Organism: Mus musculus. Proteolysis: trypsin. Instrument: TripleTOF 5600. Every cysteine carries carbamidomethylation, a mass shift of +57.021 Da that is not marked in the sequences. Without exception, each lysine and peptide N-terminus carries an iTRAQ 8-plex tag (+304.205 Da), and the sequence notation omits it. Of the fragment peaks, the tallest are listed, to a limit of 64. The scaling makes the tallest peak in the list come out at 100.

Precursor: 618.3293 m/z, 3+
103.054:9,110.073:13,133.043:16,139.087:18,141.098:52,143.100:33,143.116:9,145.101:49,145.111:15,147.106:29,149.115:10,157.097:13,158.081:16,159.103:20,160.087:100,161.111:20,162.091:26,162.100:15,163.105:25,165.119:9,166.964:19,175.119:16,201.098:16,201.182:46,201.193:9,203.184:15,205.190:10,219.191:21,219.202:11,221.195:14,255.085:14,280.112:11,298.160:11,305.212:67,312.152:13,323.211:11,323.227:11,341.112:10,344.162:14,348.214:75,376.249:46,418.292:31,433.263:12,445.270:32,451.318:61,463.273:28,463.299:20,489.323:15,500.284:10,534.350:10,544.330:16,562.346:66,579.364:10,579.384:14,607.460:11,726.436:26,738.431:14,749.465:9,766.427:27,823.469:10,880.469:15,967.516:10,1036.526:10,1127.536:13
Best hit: ASVGFGGSCFQK
Reliability: firm
PTMs: only the fixed ones | Matched intensity: 32% | Backbone bonds with an ion: 10 of 11 | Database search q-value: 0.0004 | From protein: UDP-glucose 6-dehydrogenase (Ugdh, O70475) | Organism: Mus musculus | Measured neutral mass: 1851.966 Da
Fragment annotation:
- 133.043: imm(C(cam))
- 305.212: intact tag
- 376.249: b1
- 445.270: b2-H2O
- 451.318: y1
- 463.273: b2
- 534.350: a3
- 544.330: b3-H2O
- 562.346: b3
- 579.384: y2
- 726.436: y3
- 766.427: b5
- 823.469: b6
- 880.469: b7
- 967.516: b8
- 1127.536: b9